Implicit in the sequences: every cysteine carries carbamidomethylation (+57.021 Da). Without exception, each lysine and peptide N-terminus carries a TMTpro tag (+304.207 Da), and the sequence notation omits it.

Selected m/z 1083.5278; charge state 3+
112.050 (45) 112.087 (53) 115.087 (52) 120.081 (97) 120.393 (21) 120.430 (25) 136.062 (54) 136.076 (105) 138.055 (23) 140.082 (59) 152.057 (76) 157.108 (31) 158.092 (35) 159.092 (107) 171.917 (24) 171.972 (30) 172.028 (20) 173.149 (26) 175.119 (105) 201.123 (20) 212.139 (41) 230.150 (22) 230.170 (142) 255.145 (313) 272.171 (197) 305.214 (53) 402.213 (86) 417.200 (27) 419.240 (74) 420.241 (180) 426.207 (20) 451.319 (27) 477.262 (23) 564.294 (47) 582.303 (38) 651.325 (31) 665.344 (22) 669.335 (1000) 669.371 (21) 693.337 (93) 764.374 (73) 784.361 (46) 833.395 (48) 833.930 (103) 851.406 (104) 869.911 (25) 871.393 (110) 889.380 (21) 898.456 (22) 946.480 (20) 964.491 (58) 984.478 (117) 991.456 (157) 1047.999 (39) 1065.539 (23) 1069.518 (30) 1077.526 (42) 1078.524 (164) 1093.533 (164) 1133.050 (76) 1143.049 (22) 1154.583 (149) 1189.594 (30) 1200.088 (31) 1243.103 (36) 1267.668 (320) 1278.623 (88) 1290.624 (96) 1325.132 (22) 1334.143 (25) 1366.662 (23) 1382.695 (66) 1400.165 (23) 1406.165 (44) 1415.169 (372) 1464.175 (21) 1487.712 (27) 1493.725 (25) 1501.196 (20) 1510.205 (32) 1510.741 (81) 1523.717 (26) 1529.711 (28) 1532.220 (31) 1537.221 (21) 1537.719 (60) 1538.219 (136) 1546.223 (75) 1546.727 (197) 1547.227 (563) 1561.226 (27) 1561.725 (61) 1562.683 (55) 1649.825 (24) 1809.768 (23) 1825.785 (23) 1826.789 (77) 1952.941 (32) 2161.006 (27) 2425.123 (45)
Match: DGSEASLEWSSERQDIAVISDSYFPR 99%
Modified residues: only the fixed ones | Calculated mass: 3247.5594 Da | Share of listed intensity explained: 72% | Bonds covered: 22 of 25 | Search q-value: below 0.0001 | Protein's organism: Homo sapiens | Measured neutral mass: 3247.562 Da | Order not fixed by the main ion series: W9-S11, A17-V18
Marked peaks:
175.119 → y1
272.171 → y2
419.240 → y3
582.303 → y4
669.335 → y5
784.361 → y6
871.393 → y7
984.478 → y8
1154.583 → y10
1267.668 → y11
1382.695 → y12
1510.741 → y13
833.930 → y14^2+
898.456 → y15^2+
1078.524 → y18^2+
1143.049 → y19^2+
1243.103 → y21^2+
1278.623 → y22^2+
1415.169 → y25^2+
420.241 → b1
477.262 → b2
564.294 → b3
693.337 → b4
764.374 → b5
851.406 → b6
964.491 → b7
1093.533 → b8
869.911 → b13^2+
991.456 → b15^2+
1047.999 → b16^2+
1133.050 → b18^2+
1189.594 → b19^2+
1290.624 → b21^2+
1334.143 → b22^2+
1537.719 → b25^2+
157.108 → y1-H2O
158.092 → y1-NH3
255.145 → y2-NH3
402.213 → y3-NH3
651.325 → y5-H2O
1065.539 → y9-H2O
1493.725 → y13-NH3
1649.825 → y14-NH3
1952.941 → y17-NH3
1069.518 → y18-H2O^2+
1406.165 → y25-H2O^2+
833.395 → b6-H2O
946.480 → b7-H2O
1325.132 → b22-H2O^2+
665.344 → a4
1077.526 → precursor-H2O^3+
201.123 → internal SL
112.087 → imm. R-NH3
120.081 → imm. F
136.076 → imm. Y
159.092 → imm. W
305.214 → tag ion
1538.219 → b25^2+ M+1

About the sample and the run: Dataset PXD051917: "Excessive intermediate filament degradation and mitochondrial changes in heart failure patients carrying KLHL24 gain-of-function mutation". Sample from Homo sapiens. Proteins were digested with trypsin. Precursors were fragmented using HCD; instrument: Orbitrap Exploris 480.